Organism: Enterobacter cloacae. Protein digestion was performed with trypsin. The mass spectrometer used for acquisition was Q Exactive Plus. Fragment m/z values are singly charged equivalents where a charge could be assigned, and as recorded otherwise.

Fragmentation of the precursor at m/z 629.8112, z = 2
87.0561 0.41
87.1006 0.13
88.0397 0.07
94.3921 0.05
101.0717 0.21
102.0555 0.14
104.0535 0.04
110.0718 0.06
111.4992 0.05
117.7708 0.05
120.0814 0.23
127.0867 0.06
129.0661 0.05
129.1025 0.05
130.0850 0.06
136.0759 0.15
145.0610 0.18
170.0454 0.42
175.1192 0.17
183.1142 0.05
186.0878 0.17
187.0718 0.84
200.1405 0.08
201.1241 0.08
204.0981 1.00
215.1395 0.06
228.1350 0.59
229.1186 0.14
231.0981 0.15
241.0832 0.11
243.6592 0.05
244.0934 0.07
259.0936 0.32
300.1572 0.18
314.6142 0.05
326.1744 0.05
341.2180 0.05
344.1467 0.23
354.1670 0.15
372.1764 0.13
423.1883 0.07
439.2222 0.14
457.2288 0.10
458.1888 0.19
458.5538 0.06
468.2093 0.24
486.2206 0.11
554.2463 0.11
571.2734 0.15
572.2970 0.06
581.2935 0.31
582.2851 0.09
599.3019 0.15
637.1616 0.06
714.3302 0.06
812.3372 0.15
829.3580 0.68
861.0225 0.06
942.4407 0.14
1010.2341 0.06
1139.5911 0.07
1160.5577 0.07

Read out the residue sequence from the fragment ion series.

Neutral precursor mass: 1257.608 Da, from m/z 629.8112 at charge 2+.

b series, read from the N-terminus, beginning at a proton (1.007):
b2 259.0936: +258.0863 = tentatively E + E
b3 372.1764: +113.0828 = L/I
b4 486.2206: +114.0442 = N
b5 599.3019: +113.0813 = L/I
b6 714.3302: +115.0283 = D
b7 829.3580: +115.0278 = D
b8 942.4407: +113.0827 = L/I
Spacing between the final b ion and MH+ minus water: 298.16 = a gap that this step does not resolve

Reading, N- to C-terminus: [258.0863]LNLDDL[298.16] (unresolved stretches are given as masses). Read L as L or I.

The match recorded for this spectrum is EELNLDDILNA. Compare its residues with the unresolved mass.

258.0863 Da is EE, whose residues add up to 258.085.
298.16 Da is LNA, whose residues add up to 298.164.
The whole peptide comes to 1257.609 Da, against 1257.608 measured.

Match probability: 99%
Assignments:
Imm-N: 87.06
Imm-D: 88.04
a1: 102.06
y2-H2O: 186.09
y2-NH3: 187.07
internal-LN-CO: 200.14
internal-LD-CO: 201.12
y2: 204.10
internal-LN: 228.14
internal-LD: 229.12
a2: 231.10
b2-H2O: 241.08
b2: 259.09
y3-NH3: 300.16
internal-LNL: 341.22
internal-LDD: 344.15
b3-H2O: 354.17
b3: 372.18
internal-LDDI: 457.23
internal-NLDD: 458.19
b4-H2O: 468.21
b4: 486.22
b5-H2O: 581.29
b5: 599.30
b6: 714.33
b7-NH3: 812.34
b7: 829.36
b8: 942.44